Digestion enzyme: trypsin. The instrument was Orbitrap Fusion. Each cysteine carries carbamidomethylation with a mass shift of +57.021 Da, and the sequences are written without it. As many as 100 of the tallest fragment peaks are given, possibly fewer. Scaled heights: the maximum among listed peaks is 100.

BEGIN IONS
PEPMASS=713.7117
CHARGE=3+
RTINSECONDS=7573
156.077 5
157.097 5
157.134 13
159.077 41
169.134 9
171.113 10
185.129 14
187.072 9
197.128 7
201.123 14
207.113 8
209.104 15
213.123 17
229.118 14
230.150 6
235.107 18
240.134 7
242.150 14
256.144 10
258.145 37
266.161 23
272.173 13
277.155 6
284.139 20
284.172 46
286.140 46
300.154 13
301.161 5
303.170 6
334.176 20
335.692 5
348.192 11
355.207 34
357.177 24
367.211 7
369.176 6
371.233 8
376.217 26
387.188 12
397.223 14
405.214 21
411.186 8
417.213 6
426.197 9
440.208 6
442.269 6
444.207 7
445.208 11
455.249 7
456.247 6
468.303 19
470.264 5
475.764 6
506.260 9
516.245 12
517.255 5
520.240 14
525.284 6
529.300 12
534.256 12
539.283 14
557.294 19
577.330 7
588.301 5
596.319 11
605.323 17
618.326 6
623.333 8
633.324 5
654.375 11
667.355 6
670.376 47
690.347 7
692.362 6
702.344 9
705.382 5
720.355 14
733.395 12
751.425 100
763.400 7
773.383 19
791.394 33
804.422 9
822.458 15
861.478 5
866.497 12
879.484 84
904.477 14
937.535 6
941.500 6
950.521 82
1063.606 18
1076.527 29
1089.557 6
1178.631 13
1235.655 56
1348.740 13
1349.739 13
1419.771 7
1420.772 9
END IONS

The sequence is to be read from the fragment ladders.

For precursor m/z 713.7117 and charge 3+: neutral mass 2138.113 Da.

Start at 19.018 (water plus a proton) and follow the y series from the C-terminus:
y2 284.172: +265.154 = a gap consistent with H + K
y3 355.207: +71.035 = A
y5 654.375: +299.168 = a gap consistent with L/I + W
y6 751.425: +97.050 = P
y7 822.458: +71.033 = A
y8 879.484: +57.026 = G
y9 950.521: +71.037 = A
y10 1063.606: +113.085 = L/I
y11 1178.631: +115.025 = D
y12 1235.655: +57.024 = G
y13 1348.740: +113.085 = L/I
y14 1419.771: +71.031 = A
Last y -> MH+ (whole peptide): 719.35 = an open gap

b ions read from the N-terminal end; the starting point is a proton (1.007):
b2 159.077: +158.070 = a gap consistent with A + S, or G + T
b3 258.145: +99.068 = V
b4 387.188: +129.043 = E
b5 444.207: +57.019 = G
b6 557.294: +113.087 = L/I
b7 720.355: +163.061 = Y
b8 791.394: +71.039 = A
b9 904.477: +113.083 = L/I
b11 1076.527: +172.050 = a gap consistent with D + G

Partial sequence: <gap 158.070>VEGLYALGDLAGAP<gap 299.168>A<gap 265.154>. Leu and Ile weigh the same, so both are written L.

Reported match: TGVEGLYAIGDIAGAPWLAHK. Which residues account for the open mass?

158.070 Da is TG, whose residues add up to 158.069.
299.168 Da is WL, whose residues add up to 299.163.
265.154 Da is HK, whose residues add up to 265.154.
The peptide's calculated mass is 2138.116 Da.

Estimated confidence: confident, 99%
What each peak is: 284.172 [y2] | 355.207 [y3] | 654.375 [y5] | 751.425 [y6] | 376.217 [y6 2+] | 822.458 [y7] | 879.484 [y8] | 950.521 [y9] | 475.764 [y9 2+] | 1063.606 [y10] | 1178.631 [y11] | 1235.655 [y12] | 618.326 [y12 2+] | 1348.740 [y13] | 1419.771 [y14] | 941.500 [y18 2+] | 159.077 [b2] | 258.145 [b3] | 387.188 [b4] | 444.207 [b5] | 557.294 [b6] | 720.355 [b7] | 791.394 [b8] | 904.477 [b9] | 1076.527 [b11] | 266.161 [y2-H2O] | 240.134 [b3-H2O] | 369.176 [b4-H2O] | 426.197 [b5-H2O] | 539.283 [b6-H2O] | 702.344 [b7-H2O] | 773.383 [b8-H2O] | 230.150 [a3] | 529.300 [a6] | 692.362 [a7] | 763.400 [a8] | 157.097 [internal GV] | 157.134 [internal AI-CO] | 185.129 [internal AI] | 187.072 [internal EG] | 201.123 [internal VE-CO] | 207.113 [internal YA-CO] | 209.104 [internal AH] | 229.118 [internal VE] | 235.107 [internal YA] | 256.144 [internal PW-CO] | 277.155 [internal LY] | 284.139 [internal PW] | 286.140 [internal GVE] | 300.154 [internal EGL] | 334.176 [internal GLY] | 348.192 [internal LYA] | 357.177 [internal AIGD] | 397.223 [internal PWL] | 405.214 [internal GLYA] | 605.323 [internal PWLAH] | 1349.739 [y13 13C] | 1420.772 [y14 13C]
Probably mixed in: VAALLSGDVDFIAPVPPTDLK (3+, m/z 713.40): 171.113 [b2] | 242.150 [b3] | 670.376 [y6] | 866.497 [y8] | 937.535 [y9]